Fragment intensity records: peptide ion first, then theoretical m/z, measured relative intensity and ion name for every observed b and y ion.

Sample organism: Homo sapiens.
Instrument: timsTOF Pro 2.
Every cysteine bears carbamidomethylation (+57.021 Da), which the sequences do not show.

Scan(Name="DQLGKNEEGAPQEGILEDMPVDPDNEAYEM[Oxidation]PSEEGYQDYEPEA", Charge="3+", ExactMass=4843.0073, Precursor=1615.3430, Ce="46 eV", masses=np.array([316.150, 414.198, 445.193, 542.293, 785.379, 914.421, 1042.480, 1071.427, 1126.031, 1346.606, 1513.597]), heights=np.array([870, 1000, 675, 948, 428, 922, 377, 390, 961, 351, 143]), assignment=["y3", "b4", "y4", "b5", "b7", "b8", "b10", "y9", "b21^2", "b25^2", "y13"])

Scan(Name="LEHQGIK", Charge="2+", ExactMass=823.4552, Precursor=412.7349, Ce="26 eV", masses=np.array([243.134, 317.218, 380.193, 445.277, 565.273, 582.336, 678.357, 711.378]), heights=np.array([835, 629, 516, 629, 701, 619, 680, 1000]), assignment=["b2", "y3", "b3", "y4", "b5", "y5", "b6", "y6"])

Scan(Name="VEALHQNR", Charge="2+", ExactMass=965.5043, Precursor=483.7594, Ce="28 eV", masses=np.array([229.118, 300.155, 413.239, 417.220, 550.298, 554.279, 667.363, 738.401, 792.400, 867.443]), heights=np.array([534, 864, 534, 1000, 670, 534, 340, 612, 476, 350]), assignment=["b2", "b3", "b4", "y3", "b5", "y4", "y5", "y6", "b7", "y7"])

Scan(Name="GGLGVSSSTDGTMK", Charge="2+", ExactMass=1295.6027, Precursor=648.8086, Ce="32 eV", masses=np.array([285.156, 384.224, 436.222, 471.256, 551.249, 558.288, 645.320, 652.297, 739.329, 826.361, 913.393, 1012.462, 1069.483]), heights=np.array([278, 464, 186, 371, 113, 227, 108, 253, 675, 655, 1000, 361, 253]), assignment=["b4", "b5", "y4", "b6", "y5", "b7", "b8", "y6", "y7", "y8", "y9", "y10", "y11"])

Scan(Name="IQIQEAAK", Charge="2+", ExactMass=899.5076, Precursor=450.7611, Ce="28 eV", masses=np.array([242.150, 289.187, 355.234, 418.230, 546.288, 612.335, 659.372, 683.372, 754.409, 787.431]), heights=np.array([270, 238, 106, 131, 278, 98, 1000, 82, 50, 472]), assignment=["b2", "y3", "b3", "y4", "y5", "b5", "y6", "b6", "b7", "y7"])

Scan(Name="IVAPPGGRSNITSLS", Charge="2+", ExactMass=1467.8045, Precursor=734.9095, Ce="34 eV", masses=np.array([213.160, 284.197, 381.250, 407.214, 520.298, 634.341, 877.474, 934.495, 949.521, 991.517, 1062.605, 1088.569, 1163.653, 1185.622, 1250.685, 1256.659, 1355.728, 1363.769]), heights=np.array([778, 323, 465, 687, 455, 616, 465, 333, 465, 586, 505, 1000, 222, 515, 101, 889, 374, 525]), assignment=["b2", "b3", "b4", "y4", "y5", "y6", "y8", "y9", "b10", "y10", "b11", "y11", "b12", "y12", "b13", "y13", "y14", "b14"])

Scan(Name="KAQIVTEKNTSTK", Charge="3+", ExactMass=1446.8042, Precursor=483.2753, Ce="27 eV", masses=np.array([248.160, 321.203, 328.198, 335.193, 339.693, 436.240, 441.282, 454.738, 504.272, 540.350, 550.283, 560.814, 600.833, 624.843, 641.398, 651.357, 660.362, 678.378, 770.441, 807.421, 898.536, 908.468, 1007.537, 1120.621]), heights=np.array([258, 455, 443, 270, 329, 245, 515, 347, 245, 275, 629, 287, 449, 455, 281, 251, 509, 539, 1000, 281, 270, 168, 210, 150]), assignment=["y2", "b6^2", "b3", "y3", "y6^2", "y4", "b4", "y8^2", "y9^2", "b5", "y5", "y10^2", "b11^2", "y11^2", "b6", "b12^2", "y12^2", "y6", "b7", "y7", "b8", "y8", "y9", "y10"])